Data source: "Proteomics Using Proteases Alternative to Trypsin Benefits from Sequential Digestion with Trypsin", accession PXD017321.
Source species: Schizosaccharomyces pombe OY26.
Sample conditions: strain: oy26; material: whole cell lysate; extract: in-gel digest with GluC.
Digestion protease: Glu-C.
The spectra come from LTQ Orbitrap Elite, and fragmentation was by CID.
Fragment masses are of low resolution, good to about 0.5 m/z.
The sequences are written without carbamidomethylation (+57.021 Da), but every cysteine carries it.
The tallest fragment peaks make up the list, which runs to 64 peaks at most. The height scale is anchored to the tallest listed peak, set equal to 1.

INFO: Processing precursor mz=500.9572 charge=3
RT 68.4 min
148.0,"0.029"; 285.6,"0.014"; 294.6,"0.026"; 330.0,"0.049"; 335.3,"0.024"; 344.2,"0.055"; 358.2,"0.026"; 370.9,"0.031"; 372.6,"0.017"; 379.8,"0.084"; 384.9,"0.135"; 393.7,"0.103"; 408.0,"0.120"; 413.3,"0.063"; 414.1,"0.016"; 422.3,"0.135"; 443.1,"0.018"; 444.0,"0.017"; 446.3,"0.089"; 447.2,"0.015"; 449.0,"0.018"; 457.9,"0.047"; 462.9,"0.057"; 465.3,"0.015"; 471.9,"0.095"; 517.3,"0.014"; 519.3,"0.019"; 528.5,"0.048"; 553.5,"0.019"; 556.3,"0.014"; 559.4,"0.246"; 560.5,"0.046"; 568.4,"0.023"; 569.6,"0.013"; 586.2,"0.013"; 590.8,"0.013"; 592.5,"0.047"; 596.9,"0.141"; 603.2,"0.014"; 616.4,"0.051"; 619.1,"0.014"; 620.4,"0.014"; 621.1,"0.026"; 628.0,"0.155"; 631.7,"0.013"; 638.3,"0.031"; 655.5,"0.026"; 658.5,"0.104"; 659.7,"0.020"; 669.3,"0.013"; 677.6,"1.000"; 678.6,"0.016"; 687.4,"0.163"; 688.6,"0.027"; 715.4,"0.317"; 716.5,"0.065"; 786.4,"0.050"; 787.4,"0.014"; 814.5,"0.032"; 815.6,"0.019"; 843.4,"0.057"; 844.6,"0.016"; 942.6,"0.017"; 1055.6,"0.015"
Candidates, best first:
* MRQTVAVGVIKAVE: secure, 99%
Modifications: none
Elemental formula: C65H117N19O19S
Mass error: +0.3 ppm
Intensity explained: 78%
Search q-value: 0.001
Cleavage: one end was not made by the enzyme
Peak assignments:
677.6  b(13)++
715.4  y(7)+
559.4  y(5)+
687.4  b(6)+
628.0  b(12)++
422.3  b(8)++
384.9  b(7)-H2O++
408.0  y(8)++
658.5  y(6)+
393.7  b(7)++
471.9  b(9)++
446.3  y(4)+
716.5  y(7)+ 13C
462.9  b(9)-H2O++
843.4  b(8)+
344.2  b(6)++
616.4  b(5)+
786.4  b(7)+
528.5  b(10)++
592.5  b(11)++
560.5  y(5)+ 13C
814.5  y(8)+
148.0  y(1)+
358.2  y(7)++
815.6  y(8)+ 13C
942.6  b(9)+
844.6  b(8)+ 13C
447.2  y(4)+ 13C
787.4  b(7)+ 13C